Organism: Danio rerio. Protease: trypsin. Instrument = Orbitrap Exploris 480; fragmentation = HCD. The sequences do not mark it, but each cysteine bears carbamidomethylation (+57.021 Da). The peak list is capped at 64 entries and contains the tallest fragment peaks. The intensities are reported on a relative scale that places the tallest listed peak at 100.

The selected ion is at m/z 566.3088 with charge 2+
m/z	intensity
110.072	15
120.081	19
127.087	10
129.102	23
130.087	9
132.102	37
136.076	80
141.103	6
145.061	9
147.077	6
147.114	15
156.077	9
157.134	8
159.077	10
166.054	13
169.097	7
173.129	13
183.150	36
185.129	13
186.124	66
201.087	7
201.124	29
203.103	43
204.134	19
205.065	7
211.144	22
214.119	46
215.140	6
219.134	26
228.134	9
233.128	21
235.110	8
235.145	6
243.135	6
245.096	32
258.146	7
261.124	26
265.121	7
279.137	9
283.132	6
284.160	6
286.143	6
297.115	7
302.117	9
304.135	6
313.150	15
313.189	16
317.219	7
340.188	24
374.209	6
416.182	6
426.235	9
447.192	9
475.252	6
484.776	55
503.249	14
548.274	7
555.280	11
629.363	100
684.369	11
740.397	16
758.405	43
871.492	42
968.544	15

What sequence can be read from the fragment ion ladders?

Neutral precursor mass: 1130.603 Da, from m/z 566.3088 at charge 2+.

y series, read from the C-terminus, starting from water plus a proton (19.018):
y1 147.114: +128.096 = K
y2 204.134: +57.020 = G
y3 317.219: +113.085 = L/I
y? 629.363: +312.144 = a gap, not read here
y? 758.405: +129.042 = E
y? 871.492: +113.087 = L/I
y? 968.544: +97.052 = P
From the final y ion to the whole peptide (MH+): 163.07 = Y

The b-ion series, read from the N-terminus, with a start of 1.007 (one proton):
b2 261.124: +260.117 = a gap, perhaps L/I + M(+15.99), or P + Y
b3 374.209: +113.085 = L/I
b4 503.249: +129.040 = E

From these steps alone: YPLE(312.144 Da)LGK. I and L are not distinguished.

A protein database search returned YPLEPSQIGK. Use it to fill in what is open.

312.144: PSQ, 312.143 by calculation
Its calculated mass is 1130.597 Da, and the precursor gives 1130.603.

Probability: 99%
Identified fragments:
  129.102 y1-H2O+
  130.087 y1-NH3+
  136.076 imm. Y
  147.114 y1+
  186.124 y2-H2O+
  204.134 y2+
  233.128 a2+
  258.146 y5-NH3++
  261.124 b2+
  313.150 internal-PSQ
  317.219 y3+
  340.188 internal-PLE
  374.209 b3+
  426.235 internal-PSQI
  484.776 y9++
  503.249 b4+
  629.363 y6+
  740.397 y7-H2O+
  758.405 y7+
  871.492 y8+
  968.544 y9+